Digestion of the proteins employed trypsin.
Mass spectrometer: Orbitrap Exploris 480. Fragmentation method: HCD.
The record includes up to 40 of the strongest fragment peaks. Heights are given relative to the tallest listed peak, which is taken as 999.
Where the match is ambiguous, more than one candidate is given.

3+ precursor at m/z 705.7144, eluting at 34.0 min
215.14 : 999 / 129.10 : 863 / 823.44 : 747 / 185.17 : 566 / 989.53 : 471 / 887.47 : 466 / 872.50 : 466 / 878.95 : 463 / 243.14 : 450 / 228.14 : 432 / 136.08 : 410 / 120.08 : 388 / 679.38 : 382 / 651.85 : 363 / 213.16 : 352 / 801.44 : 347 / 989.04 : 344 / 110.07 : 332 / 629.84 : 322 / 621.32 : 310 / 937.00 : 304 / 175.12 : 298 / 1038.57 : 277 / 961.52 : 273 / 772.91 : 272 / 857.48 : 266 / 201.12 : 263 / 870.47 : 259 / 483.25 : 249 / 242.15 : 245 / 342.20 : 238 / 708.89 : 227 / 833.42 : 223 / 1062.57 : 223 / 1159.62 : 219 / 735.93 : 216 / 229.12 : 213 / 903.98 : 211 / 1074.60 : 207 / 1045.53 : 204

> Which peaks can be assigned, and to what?
y1 175.12; a2 215.14; b2 243.14; b3 342.20; y11 2+ 651.85; y13 2+ 772.91; y14 2+ 823.44; y7 833.42; y15-NH3 2+ 878.95; y15 2+ 887.47; y16 2+ 937.00; y8 961.52; y9 1074.60

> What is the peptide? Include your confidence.
EIVQTEINNLKEMGVEIR
Assignment confidence: high, 99%
Lower-ranked matches: nothing close

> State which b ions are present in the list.
b2 and b3.

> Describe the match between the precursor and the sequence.
m/z calculated: 705.7087. Resulting error: +8.1 ppm.

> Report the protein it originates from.
Ferredoxin-NADP+ reductase (DEACI_2509, A0A8S0VXP4), residues 190 to 207.